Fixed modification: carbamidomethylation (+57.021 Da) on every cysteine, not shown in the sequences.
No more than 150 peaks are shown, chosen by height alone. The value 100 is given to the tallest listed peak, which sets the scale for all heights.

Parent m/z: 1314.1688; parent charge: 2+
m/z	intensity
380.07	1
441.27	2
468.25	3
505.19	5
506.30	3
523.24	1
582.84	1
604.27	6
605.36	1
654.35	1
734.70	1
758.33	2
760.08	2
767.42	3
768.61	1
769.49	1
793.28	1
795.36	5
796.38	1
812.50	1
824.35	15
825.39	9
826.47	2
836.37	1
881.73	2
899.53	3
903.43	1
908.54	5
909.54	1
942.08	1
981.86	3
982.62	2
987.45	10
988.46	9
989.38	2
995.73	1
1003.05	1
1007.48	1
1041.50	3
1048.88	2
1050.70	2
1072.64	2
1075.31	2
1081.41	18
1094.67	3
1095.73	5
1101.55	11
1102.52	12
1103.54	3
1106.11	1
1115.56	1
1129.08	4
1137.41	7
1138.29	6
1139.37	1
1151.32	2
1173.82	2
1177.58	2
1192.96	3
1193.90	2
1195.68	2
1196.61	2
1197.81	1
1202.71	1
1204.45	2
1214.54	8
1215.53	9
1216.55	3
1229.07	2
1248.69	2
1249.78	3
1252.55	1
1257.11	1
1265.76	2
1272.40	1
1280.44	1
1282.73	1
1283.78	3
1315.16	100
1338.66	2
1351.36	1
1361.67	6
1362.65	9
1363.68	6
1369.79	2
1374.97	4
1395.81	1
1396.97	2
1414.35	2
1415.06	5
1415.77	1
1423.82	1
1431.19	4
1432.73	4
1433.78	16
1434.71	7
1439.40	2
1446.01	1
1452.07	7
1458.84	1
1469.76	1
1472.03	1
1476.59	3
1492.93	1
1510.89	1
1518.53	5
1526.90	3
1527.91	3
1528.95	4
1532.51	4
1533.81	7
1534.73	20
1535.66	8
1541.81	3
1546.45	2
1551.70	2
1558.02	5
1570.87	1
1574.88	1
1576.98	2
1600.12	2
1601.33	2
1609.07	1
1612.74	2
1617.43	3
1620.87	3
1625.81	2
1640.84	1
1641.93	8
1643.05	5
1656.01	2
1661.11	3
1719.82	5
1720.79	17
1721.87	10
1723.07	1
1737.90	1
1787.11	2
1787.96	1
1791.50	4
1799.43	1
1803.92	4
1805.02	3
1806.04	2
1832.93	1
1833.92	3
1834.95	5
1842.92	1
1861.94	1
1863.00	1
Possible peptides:
1. AGLILPTELWTAM[+15.9949]LNYGYVGCIR (0.99)
Modified residues: oxidation on M13 | Elemental formula: C120H187N29O33S2 | Precursor error: -2.2 ppm | Intensity explained: 22% | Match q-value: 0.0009 | Order not shown by the fragments: A1-I4, P6-E8, G17-Y18, G20-R23
Identified fragments: 824.35 y7 | 1101.55 y9 | 987.45 y8 | 825.39 y7 13C | 1214.54 y10 | 1137.41 y19++ | 1533.81 y13 | 604.27 y5 | 1361.67 y11 | 1719.82 y14 | 908.54 b9 | 795.36 b8 | 505.19 y4 | 1803.92 b16 | 1432.73 y12 | 1094.67 b10 | 468.25 b5 | 1805.02 b16 13C | 1526.90 b14 | 1177.58 b11-H2O | 1196.61 y10-H2O | 1248.69 b12-H2O | 1195.68 b11 | 605.36 y5 13C | 909.54 b9 13C | 796.38 b8 13C | 1640.84 b15 | 1842.92 b17-H2O | 1395.81 b13-H2O

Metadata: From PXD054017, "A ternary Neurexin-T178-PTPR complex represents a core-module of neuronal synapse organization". Species in the dataset: Mus musculus and Rattus norvegicus. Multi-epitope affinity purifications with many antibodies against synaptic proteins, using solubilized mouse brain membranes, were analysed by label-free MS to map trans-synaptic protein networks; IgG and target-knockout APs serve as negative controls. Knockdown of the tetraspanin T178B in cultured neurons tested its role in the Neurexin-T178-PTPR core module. Recorded for this sample: material: brain membrane fraction; treatment: affinity purification with anti-NRX3; method: Orbitrap Elite, CID top10. The protein sample was treated with trypsin for digestion. The data were collected using CID fragmentation. Fragments were measured at unit resolution, so match them within 0.5 m/z.